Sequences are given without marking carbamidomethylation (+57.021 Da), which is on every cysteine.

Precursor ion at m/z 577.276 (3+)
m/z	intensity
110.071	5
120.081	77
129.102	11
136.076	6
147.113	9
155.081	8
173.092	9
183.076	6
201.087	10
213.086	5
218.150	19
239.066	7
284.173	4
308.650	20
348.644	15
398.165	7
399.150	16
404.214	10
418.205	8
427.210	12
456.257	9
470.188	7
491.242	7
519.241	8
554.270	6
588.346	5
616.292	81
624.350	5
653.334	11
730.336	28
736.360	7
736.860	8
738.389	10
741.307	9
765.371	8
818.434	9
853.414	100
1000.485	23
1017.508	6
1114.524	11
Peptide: [+42.0106]-GTVRPANDFNPDADAK 0.99
PTMs: acetylation on the N-terminus | Calculated mass: 1728.8067 Da | Cleavages seen: 11 of 15 | Taxon: Homo sapiens
Peak annotations: 120.081: immonium F, 129.102: y_1-H2O, 147.113: y_1, 173.092: a_2, 183.076: b_2-H2O, 201.087: b_2, 213.086: int. PD, 218.150: y_2, 308.650: y_6++, 398.165: int. PAND, 399.150: int. PDAD, 404.214: y_4, 418.205: b_8-H2O++, 427.210: b_8++, 456.257: b_4, 470.188: int. PDADA, 519.241: y_5, 616.292: y_6, 624.350: b_6, 730.336: y_7, 738.389: b_7, 765.371: y_14++, 853.414: b_8, 1000.485: b_9, 1114.524: b_10

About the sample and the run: The sample was taken from Homo sapiens. The digestion used trypsin. The method of fragmentation was HCD.